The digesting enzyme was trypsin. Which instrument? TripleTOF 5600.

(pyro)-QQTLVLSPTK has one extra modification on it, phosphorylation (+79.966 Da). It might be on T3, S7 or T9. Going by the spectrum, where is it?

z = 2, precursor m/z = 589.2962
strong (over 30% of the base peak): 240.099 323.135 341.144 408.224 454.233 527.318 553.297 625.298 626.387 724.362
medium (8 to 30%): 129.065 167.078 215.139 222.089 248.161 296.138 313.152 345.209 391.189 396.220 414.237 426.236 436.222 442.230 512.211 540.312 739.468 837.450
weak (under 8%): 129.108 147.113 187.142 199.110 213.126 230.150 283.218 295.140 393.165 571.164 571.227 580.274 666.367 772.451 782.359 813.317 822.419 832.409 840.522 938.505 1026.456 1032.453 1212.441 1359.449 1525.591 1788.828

Putting the modification on S7 matches y2 at 248.161 and y3 at 345.209; putting it on T9 does not. S7, not T3, is consistent with b3 at 341.144, y5 at 625.298 and y6 at 724.362. Assigned site S7: (pyro)-QQTLVLS(ph)PTK.

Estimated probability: 99%
Matched peaks: [(147.113, "y1"), (199.110, "int. PT"), (215.139, "int. TL"), (222.089, "b2-H2O"), (230.150, "y2-H2O"), (240.099, "b2"), (248.161, "y2"), (313.152, "y5++"), (323.135, "b3-H2O"), (341.144, "b3"), (345.209, "y3"), (414.237, "y4-H3PO4"), (426.236, "a4"), (436.222, "b4-H2O"), (454.233, "b4"), (512.211, "y4"), (527.318, "y5-H3PO4"), (540.312, "prec-H3PO4++"), (553.297, "b5"), (625.298, "y5"), (626.387, "y6-H3PO4"), (724.362, "y6"), (739.468, "y7-H3PO4"), (837.450, "y7"), (840.522, "y8-H3PO4"), (938.505, "y8")]